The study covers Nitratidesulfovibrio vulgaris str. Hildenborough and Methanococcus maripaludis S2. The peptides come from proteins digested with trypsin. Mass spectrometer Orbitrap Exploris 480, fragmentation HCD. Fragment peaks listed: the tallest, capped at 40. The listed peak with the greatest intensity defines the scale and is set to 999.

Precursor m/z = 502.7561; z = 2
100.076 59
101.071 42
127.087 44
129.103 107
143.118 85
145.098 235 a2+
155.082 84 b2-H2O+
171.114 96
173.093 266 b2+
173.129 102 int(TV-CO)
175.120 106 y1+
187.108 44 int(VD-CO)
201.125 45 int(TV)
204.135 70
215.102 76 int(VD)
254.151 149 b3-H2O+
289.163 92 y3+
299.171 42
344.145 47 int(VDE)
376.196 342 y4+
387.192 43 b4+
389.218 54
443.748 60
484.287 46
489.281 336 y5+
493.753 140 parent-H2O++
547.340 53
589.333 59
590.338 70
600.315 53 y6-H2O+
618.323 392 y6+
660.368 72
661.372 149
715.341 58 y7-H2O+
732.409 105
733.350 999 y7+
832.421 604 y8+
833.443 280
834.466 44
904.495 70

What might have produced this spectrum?
ATVDELSGGR (confidence 0.99)

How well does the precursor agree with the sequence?
Calc. m/z 502.7540, error +4.2 ppm.

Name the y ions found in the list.
y1, y3, y4, y5, y6, y7 and y8.